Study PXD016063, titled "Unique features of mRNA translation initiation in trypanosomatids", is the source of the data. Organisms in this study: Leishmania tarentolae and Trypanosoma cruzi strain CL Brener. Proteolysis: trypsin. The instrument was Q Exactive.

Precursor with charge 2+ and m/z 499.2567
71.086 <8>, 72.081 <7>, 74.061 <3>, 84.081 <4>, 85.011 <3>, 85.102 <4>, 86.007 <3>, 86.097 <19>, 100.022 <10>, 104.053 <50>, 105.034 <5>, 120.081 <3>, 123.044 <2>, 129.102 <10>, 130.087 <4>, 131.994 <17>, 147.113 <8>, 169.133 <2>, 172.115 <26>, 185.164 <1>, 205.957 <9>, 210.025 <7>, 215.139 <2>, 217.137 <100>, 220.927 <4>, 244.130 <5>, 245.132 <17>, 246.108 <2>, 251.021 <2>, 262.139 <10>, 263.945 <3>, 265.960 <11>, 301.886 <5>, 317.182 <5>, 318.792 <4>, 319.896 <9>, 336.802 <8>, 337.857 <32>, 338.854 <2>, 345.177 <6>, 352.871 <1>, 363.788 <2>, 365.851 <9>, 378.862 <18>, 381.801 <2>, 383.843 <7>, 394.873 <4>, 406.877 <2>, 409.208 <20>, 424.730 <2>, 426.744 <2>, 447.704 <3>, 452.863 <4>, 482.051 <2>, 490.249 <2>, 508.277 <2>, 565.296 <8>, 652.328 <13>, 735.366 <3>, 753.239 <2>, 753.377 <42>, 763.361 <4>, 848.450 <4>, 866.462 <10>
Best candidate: MLTSGVFDK (0.99)
Modifications: none
Chemical formula: C44H72N10O14S
Theoretical neutral mass: 996.4950 Da
Explained intensity: 59%
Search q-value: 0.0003
Neutral mass: 996.499 Da
Residues the ladder does not order: none
Assignments:
71.086 <8> = n/a, 72.081 <7> = Imm-V, 74.061 <3> = Imm-T, 84.081 <4> = Imm-K-NH3, 85.011 <3> = n/a, 85.102 <4> = n/a, 86.007 <3> = n/a, 86.097 <19> = Imm-L/I, 100.022 <10> = n/a, 104.053 <50> = Imm-M, 105.034 <5> = n/a, 120.081 <3> = Imm-F, 123.044 <2> = n/a, 129.102 <10> = y1-H2O, 130.087 <4> = y1-NH3, 131.994 <17> = n/a, 147.113 <8> = y1, 169.133 <2> = n/a, 172.115 <26> = n/a, 185.164 <1> = n/a, 205.957 <9> = n/a, 210.025 <7> = n/a, 215.139 <2> = internal LT, 217.137 <100> = a2, 220.927 <4> = n/a, 244.130 <5> = y2-H2O, 245.132 <17> = b2, 246.108 <2> = internal TSG, 251.021 <2> = n/a, 262.139 <10> = y2, 263.945 <3> = n/a, 265.960 <11> = n/a, 301.886 <5> = n/a, 317.182 <5> = n/a, 318.792 <4> = n/a, 319.896 <9> = n/a, 336.802 <8> = n/a, 337.857 <32> = n/a, 338.854 <2> = n/a, 345.177 <6> = internal TSGV, 352.871 <1> = n/a, 363.788 <2> = n/a, 365.851 <9> = n/a, 378.862 <18> = n/a, 381.801 <2> = n/a, 383.843 <7> = n/a, 394.873 <4> = n/a, 406.877 <2> = n/a, 409.208 <20> = y3, 424.730 <2> = y8-H2O 2+, 426.744 <2> = n/a, 447.704 <3> = n/a, 452.863 <4> = n/a, 482.051 <2> = n/a, 490.249 <2> = p-H2O 2+, 508.277 <2> = y4, 565.296 <8> = y5, 652.328 <13> = y6, 735.366 <3> = y7-H2O, 753.239 <2> = n/a, 753.377 <42> = y7, 763.361 <4> = n/a, 848.450 <4> = y8-H2O, 866.462 <10> = y8